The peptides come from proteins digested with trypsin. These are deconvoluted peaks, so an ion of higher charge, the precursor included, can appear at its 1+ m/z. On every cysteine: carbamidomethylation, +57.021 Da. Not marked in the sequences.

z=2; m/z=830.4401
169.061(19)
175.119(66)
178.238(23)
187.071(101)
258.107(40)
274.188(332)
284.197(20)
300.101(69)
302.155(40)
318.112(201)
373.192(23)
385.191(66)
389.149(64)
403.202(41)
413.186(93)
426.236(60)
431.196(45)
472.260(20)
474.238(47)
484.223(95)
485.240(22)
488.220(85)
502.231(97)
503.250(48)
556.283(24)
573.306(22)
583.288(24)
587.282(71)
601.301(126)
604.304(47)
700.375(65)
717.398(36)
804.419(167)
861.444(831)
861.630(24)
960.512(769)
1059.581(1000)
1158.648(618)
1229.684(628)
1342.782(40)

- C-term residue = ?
  Residue: arginine (R).

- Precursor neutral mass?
  Applying (m/z − 1.00728) × 2 yields 1658.866 Da.

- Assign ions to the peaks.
  175.119: y1 +R
274.188: y2 +V
604.304: y5 +TND
804.419: y7 +SI
861.444: y8 +G
960.512: y9 +V
1059.581: y10 +V
1158.648: y11 +V
1229.684: y12 +A
187.071: b2 +EG
318.112: b3 +M
431.196: b4 +I
502.231: b5 +A
601.301: b6 +V
700.375: b7 +V
587.282: y5-17
169.061: b2-18
300.101: b3-18
413.186: b4-18
484.223: b5-18
583.288: b6-18
403.202: a4
474.238: a5
573.306: a6
284.197: internal IAV
302.155: internal GMI
373.192: internal GMIA

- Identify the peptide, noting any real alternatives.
  EGMIAVVVGSITNDVR (confidence 0.99)

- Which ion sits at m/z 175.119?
  m/z 175.119 corresponds to y1, i.e. the last residue (R), charge 1+.

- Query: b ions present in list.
  b2, b3, b4, b5, b6 and b7.

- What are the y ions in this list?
  y1, y2, y5, y7, y8, y9, y10, y11 and y12.

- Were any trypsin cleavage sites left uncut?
  None.